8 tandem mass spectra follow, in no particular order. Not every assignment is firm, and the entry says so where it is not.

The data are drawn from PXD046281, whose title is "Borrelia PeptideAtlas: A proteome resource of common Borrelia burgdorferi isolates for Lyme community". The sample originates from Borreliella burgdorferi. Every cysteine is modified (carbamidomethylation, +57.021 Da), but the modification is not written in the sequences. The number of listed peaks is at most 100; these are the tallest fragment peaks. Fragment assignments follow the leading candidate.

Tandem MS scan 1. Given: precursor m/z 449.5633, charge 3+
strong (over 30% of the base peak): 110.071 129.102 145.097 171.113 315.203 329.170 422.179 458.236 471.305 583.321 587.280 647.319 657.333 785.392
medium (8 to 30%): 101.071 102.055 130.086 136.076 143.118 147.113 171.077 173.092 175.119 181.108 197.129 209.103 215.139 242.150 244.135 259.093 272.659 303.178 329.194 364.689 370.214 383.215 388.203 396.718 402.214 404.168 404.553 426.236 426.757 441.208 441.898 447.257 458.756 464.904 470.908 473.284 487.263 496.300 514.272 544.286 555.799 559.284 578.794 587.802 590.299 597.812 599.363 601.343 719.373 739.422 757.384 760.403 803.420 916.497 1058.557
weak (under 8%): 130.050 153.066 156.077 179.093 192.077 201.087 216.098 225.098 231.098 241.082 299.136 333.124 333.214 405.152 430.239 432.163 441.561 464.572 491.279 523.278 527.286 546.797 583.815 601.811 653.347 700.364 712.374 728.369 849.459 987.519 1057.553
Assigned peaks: 101.071 = Imm-Q; 102.055 = Imm-E; 129.102 = y1-H2O; 130.086 = y1-NH3; 147.113 = y1; 315.203 = y3; 329.194 = b3; 333.124 = internal GM[+15.9949]Q; 426.236 = y4-NH3; 430.239 = a4; 441.208 = b4-NH3; 458.236 = b4; 559.284 = a5; 583.321 = y6-CH4SO; 587.280 = b5; 590.299 = y5; 647.319 = y6; 700.364 = b6; 757.384 = b7; 760.403 = y7
Suggested sequence: RTAEELGM[+15.9949]QPAK, 99%
Error: +1.5 ppm; Matched intensity: 29%

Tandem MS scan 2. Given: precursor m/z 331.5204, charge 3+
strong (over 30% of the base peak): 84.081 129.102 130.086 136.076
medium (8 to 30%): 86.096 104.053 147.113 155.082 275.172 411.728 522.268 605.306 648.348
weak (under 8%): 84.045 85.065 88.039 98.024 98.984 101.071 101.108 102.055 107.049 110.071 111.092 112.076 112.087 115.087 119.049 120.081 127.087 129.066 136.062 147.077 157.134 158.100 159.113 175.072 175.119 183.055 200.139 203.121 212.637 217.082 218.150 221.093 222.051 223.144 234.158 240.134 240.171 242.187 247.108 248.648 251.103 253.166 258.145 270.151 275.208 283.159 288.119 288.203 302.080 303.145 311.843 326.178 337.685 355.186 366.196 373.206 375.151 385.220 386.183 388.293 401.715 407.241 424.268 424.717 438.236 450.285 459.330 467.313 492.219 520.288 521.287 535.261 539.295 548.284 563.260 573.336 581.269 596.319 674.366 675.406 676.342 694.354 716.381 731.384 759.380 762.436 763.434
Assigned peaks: 84.081 = Imm-K-NH3; 86.096 = Imm-L/I; 88.039 = Imm-D; 101.108 = Imm-K; 112.087 = Imm-R-NH3; 129.102 = y1-H2O; 130.086 = y1-NH3; 136.076 = Imm-Y; 147.113 = y1; 200.139 = y2-H2O; 218.150 = y2; 258.145 = y3-NH3; 275.172 = y3; 355.186 = y6++; 385.220 = internal IRD; 411.728 = y7++; 438.236 = y4; 492.219 = internal RDYG; 548.284 = internal IRDY
Suggested sequence: [+42.0106]-KIRDYGAK, 90%
Error: -5.7 ppm; Matched intensity: 56%

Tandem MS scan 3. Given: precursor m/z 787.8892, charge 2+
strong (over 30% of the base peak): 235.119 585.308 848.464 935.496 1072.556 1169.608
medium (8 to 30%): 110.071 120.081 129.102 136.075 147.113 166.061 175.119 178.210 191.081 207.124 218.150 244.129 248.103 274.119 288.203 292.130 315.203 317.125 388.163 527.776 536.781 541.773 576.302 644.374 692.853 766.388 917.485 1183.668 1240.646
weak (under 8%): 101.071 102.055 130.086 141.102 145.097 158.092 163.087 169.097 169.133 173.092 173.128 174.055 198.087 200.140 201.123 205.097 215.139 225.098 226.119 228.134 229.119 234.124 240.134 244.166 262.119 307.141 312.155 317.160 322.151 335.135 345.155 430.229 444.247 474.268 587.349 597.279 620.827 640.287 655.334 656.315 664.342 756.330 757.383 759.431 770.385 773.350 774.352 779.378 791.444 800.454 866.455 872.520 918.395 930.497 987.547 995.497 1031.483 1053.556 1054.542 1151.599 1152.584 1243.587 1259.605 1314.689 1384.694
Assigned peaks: 102.055 = Imm-E; 110.071 = Imm-H; 120.081 = Imm-F; 141.102 = internal AP-CO; 158.092 = y1-NH3; 169.097 = internal AP; 175.119 = y1; 205.097 = internal GF; 207.124 = internal PH-CO; 225.098 = internal HS; 228.134 = internal GLG; 235.119 = internal PH; 262.119 = internal GFG; 274.119 = internal SGF-H2O; 292.130 = internal SGF; 322.151 = internal PHS; 474.268 = y4; 527.776 = y10-H2O++; 536.781 = y10++; 576.302 = y11-H2O++; 585.308 = y11++; 587.349 = y5; 620.827 = y12++; 644.374 = y6; 655.334 = y13-H2O++; 664.342 = y13++; 692.853 = y14++; 791.444 = y7; 848.464 = y8; 917.485 = y9-H2O; 935.496 = y9; 1054.542 = y10-H2O; 1072.556 = y10; 1151.599 = y11-H2O; 1152.584 = y11-NH3; 1169.608 = y11; 1240.646 = y12; 1384.694 = y14
Suggested sequence: [+42.0106]-FGSAPHSGFGLGLER as its M+1 isotope, 99%
Matched intensity: 59%

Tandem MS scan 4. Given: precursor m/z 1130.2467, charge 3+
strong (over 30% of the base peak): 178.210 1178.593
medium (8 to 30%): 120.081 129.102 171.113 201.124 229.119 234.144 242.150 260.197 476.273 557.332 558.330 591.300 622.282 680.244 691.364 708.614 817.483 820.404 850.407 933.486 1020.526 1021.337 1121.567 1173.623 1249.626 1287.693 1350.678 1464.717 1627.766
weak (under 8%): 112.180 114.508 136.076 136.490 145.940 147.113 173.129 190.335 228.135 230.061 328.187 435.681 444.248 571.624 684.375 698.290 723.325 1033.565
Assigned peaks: -
Suggested sequence: no peptide assigned

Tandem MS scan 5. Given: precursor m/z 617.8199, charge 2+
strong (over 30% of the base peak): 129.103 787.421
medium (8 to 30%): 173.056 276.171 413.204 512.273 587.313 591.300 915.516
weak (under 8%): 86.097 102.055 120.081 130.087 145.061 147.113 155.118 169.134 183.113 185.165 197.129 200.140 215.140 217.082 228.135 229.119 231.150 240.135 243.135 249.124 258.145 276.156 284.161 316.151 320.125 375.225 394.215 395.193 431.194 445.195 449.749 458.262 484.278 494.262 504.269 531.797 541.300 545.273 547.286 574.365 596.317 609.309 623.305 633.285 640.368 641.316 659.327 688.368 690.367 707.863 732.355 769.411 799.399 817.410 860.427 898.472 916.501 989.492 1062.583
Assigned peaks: 102.055 = Imm-E; 120.081 = Imm-F; 129.103 = y1-H2O; 130.087 = y1-NH3; 147.113 = y1; 169.134 = internal PV-CO; 197.129 = internal PV; 217.082 = internal SE; 229.119 = internal EV; 258.145 = y2-H2O; 276.156 = y2; 276.171 = internal FK; 284.161 = internal PVS; 316.151 = internal VSE; 375.225 = y3; 394.215 = y7++; 413.204 = internal PVSE; 445.195 = internal SEVE; 449.749 = y8-NH3++; 458.262 = y8++; 504.269 = y4; 512.273 = internal PVSEV; 531.797 = y9++; 591.300 = y5; 641.316 = internal PVSEVE; 690.367 = y6; 769.411 = y7-H2O; 787.421 = y7; 915.516 = y8; 1062.583 = y9
Suggested sequence: [+42.0106]-EFKPVSEVEK as its M+1 isotope, 90%
Matched intensity: 76%

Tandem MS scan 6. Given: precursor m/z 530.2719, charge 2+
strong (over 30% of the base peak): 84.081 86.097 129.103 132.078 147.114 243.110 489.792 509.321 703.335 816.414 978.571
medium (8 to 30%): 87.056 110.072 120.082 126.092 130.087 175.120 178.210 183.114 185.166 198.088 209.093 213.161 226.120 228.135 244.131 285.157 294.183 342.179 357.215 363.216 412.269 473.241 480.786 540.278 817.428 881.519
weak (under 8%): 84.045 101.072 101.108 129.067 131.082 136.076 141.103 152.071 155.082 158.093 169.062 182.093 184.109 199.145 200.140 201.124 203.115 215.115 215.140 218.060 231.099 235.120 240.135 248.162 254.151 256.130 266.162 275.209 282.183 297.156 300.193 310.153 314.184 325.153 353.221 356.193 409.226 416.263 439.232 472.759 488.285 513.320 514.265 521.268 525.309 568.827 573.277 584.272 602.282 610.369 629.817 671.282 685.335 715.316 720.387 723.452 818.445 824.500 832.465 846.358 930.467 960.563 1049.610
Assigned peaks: 84.045 = Imm-Q-NH3; 84.081 = Imm-K-NH3; 86.097 = Imm-L/I; 101.072 = Imm-Q; 101.108 = a1; 158.093 = y1-NH3; 175.120 = y1; 226.120 = b2-H2O; 244.131 = b2; 357.215 = b3; 416.263 = y3; 521.268 = p-H2O++; 703.335 = y6
Suggested sequence: KN[+0.9840]LN[+0.9840]N[+0.9840]GQIR, 85%; or none of these, 15%
Error: -6.0 ppm; Matched intensity: 22%

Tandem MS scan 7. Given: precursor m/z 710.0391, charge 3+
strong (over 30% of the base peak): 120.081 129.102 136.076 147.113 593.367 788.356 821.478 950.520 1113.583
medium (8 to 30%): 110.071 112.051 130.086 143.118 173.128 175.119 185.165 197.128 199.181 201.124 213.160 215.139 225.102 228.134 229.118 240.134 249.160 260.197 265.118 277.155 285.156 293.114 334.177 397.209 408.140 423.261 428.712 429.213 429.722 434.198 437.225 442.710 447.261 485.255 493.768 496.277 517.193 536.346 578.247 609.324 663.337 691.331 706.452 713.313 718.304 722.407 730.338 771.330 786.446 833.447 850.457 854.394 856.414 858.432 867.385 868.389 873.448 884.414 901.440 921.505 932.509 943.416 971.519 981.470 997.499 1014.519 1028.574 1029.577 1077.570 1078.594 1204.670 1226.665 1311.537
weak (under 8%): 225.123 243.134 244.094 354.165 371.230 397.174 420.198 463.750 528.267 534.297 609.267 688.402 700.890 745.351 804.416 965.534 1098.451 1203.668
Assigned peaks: -
Suggested sequence: unidentified

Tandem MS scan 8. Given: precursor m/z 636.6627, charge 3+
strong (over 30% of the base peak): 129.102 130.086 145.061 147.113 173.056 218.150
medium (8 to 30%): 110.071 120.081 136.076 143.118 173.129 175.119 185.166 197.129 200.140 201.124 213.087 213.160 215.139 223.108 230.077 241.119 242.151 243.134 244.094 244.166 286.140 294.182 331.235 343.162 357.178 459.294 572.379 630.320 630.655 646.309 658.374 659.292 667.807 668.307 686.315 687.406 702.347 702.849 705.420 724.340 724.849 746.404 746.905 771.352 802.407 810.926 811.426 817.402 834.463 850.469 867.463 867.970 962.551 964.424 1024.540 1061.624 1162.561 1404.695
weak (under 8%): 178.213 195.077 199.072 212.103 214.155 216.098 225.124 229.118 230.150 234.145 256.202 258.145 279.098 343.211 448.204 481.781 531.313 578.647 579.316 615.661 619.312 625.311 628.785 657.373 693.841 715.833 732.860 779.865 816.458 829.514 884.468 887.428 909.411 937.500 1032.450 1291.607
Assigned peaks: 129.102 = y1-H2O; 130.086 = y1-NH3; 136.076 = Imm-Y; 147.113 = y1; 200.140 = y2-H2O; 201.124 = y2-NH3; 218.150 = y2; 230.150 = y4++; 331.235 = y3; 343.162 = b5++; 357.178 = internal DIQ; 459.294 = y4; 572.379 = y5; 630.320 = p-NH3+++; 630.655 = p-NH3+++ M+1; 659.292 = b10-NH3++; 667.807 = b10++; 668.307 = b10++ M+1; 687.406 = y6; 715.833 = b11-NH3++; 724.340 = b11++; 724.849 = b11++ M+1; 779.865 = b12-NH3++; 802.407 = y13-H2O++; 850.469 = y7
Suggested sequence: [+42.0106]-ELEDRKN[+0.9840]QYDIQIAK as its M+2 isotope, 45%; or [+42.0106]-ELEDRKNQYDIQIAK as its M+3 isotope, 30%; or [+42.0106]-ELEDRKNQ[+0.9840]YDIQIAK as its M+2 isotope, 15%